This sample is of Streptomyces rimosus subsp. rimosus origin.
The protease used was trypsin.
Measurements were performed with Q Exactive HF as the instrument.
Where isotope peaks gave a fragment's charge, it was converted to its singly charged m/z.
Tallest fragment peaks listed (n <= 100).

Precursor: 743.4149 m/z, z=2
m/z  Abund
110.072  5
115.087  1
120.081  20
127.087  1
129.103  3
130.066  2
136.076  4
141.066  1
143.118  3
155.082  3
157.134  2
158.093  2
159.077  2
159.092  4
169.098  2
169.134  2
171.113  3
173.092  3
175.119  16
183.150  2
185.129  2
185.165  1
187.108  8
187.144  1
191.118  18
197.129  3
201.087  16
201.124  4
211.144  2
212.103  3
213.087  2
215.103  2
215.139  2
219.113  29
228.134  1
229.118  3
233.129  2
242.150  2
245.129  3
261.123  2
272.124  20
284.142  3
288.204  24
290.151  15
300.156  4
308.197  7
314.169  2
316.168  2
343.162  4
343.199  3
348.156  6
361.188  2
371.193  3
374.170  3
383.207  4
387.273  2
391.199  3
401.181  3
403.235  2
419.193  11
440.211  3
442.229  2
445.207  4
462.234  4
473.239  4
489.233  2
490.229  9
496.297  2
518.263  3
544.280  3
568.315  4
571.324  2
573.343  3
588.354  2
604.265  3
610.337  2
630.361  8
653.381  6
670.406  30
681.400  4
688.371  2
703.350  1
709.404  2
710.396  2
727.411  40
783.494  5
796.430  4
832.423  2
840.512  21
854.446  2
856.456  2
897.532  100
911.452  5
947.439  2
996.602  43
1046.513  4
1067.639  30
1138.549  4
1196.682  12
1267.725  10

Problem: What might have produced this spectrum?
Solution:
* AFAEAVGGLPWVLR (prob. 99%)

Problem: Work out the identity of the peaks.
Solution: 175.12 = y1, 288.20 = y2, 387.27 = y3, 670.41 = y5, 783.49 = y6, 840.51 = y7, 897.53 = y8, 996.60 = y9, 1067.64 = y10, 1196.68 = y11, 1267.73 = y12, 219.11 = b2, 290.15 = b3, 419.19 = b4, 490.23 = b5, 703.35 = b8, 158.09 = y1-NH3, 653.38 = y5-NH3, 401.18 = b4-H2O, 191.12 = a2, 391.20 = a4, 462.23 = a5, 143.12 = int(AV-CO), 171.11 = int(AV), 173.09 = int(AE-CO), 183.15 = int(LP-CO), 201.09 = int(AE), 211.14 = int(LP), 228.13 = int(AVG), 272.12 = int(AEA), 284.14 = int(PW), 300.16 = int(EAV), 348.16 = int(FAE), 371.19 = int(AEAV), 383.21 = int(PWV), 496.30 = int(LPWV), 120.08 = immonium F, 159.09 = immonium W

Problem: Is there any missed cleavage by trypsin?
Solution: No site was missed.

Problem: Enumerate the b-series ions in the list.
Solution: b2, b3, b4, b5 and b8.

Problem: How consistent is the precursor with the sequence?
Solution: Calculated m/z 743.4143 implies an error of +0.8 ppm.